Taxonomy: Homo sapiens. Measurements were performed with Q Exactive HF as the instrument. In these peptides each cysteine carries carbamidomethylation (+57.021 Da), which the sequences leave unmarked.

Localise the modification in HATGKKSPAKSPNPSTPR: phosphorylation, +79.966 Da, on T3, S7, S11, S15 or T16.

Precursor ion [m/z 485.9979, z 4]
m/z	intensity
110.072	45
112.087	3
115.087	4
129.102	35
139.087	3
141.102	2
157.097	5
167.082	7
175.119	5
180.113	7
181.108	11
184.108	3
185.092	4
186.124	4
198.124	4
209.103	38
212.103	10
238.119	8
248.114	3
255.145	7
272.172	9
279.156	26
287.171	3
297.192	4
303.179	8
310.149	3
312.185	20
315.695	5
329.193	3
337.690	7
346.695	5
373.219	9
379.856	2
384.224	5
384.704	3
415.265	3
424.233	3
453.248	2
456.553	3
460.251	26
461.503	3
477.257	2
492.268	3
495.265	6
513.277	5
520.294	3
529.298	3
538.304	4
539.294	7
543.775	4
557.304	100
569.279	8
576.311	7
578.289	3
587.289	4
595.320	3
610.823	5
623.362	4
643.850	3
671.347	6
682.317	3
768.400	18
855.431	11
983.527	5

On the basis of b6^2 at 312.185, b5 at 495.265 and b6 at 623.362, the site that fits is S7, not T3. Putting the modification on S7 matches y11^2 at 576.311, y8 at 855.431 and y9 at 983.527; putting it on S11 does not. Evidence: y5^2 at 279.156, y4 at 460.251 and y5 at 557.304. Fits S7. Does not fit S15. The residue carrying it is S7: HATGKKS(+79.97)PAKSPNPSTPR.

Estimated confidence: 99%
Annotated peaks:
y1	175.12
y2	272.17
y3	373.22
y4	460.25
y5	557.30
y5^2	279.16
y6	671.35
y7	768.40
y7^2	384.70
y8	855.43
y9	983.53
y9^2	492.27
y11^2	576.31
b2	209.10
b3	310.15
b5	495.27
b6	623.36
b6^2	312.19
b10^2	543.78
b11^2	587.29
y2-NH3	255.15
y5-H2O	539.29
y12-H3PO4^2	610.82
b5-H2O	477.26
b6-H2O^2	303.18
b7-H3PO4^2	346.70
b11-H3PO4^2	538.30
b13-H3PO4^2	643.85
a2	181.11
parent-H3PO4^4	461.50
internal SP-CO	157.10
internal SP-H2O	167.08
internal PN-CO	184.11
internal SP	185.09
internal GK	186.12
internal PN	212.10
internal TGK	287.17
internal PAK	297.19
internal PAKS	384.22
internal TGKK	415.27
internal PAKSPN	595.32
imm H	110.07
imm R-NH3	112.09